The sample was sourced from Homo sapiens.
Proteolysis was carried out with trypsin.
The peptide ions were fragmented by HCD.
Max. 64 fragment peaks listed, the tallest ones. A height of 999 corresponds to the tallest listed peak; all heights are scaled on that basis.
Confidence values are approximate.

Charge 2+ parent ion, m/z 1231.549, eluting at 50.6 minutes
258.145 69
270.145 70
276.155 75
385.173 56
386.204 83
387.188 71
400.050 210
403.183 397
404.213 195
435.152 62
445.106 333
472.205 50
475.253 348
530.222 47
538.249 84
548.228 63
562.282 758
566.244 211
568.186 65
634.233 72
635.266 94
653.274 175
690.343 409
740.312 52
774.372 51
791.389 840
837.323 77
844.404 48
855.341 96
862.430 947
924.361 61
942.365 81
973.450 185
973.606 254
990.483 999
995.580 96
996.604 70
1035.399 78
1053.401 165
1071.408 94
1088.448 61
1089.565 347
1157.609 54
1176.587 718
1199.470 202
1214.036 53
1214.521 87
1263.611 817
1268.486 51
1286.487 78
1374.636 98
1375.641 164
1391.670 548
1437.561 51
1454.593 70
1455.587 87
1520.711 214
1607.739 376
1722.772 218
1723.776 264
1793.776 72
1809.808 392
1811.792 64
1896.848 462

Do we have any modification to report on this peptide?
No, there is none to report.

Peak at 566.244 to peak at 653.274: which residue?
The match is serine (S): gap 87.030, residue mass 87.032.

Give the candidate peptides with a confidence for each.
SSLDYSSDSEQSSVQATQSAQEK (99%)

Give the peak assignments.
y9 990.48
y8 862.43
y7 791.39
y12 1263.61
y5 562.28
y11 1176.59
y13 1391.67
y18 1896.85
y6 690.34
b4 403.18
y17 1809.81
y15 1607.74
y4 475.25
y10 1089.57
y16 isotope 1723.78
y16 1722.77
y14 1520.71
b5 566.24
b11 1199.47
y3 404.21
y9-NH3 973.45
b6 653.27
b10-H2O 1053.40
y13-NH3 isotope 1375.64
y13-NH3 1374.64
b8 855.34
b6-H2O 635.27
b10 1071.41
b14-NH3 1455.59
a5 538.25
y3-H2O 386.20
b9 942.37
b12 1286.49
b8-H2O 837.32
y2 276.16
y3-NH3 387.19
b14-H2O 1454.59
b3-H2O 270.15
y2-H2O 258.15
b5-H2O 548.23
b9-H2O 924.36
b4-H2O 385.17
b7 740.31
y7-NH3 774.37
b12-H2O 1268.49
y8-H2O 844.40

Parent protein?
NK-tumor recognition protein (NKTR, P30414), residues 803 to 825.

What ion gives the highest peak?
The m/z 990.483 peak is y9, meaning the last 9 residues (QATQSAQEK), charge 1+.

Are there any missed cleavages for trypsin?
Missed cleavages: none.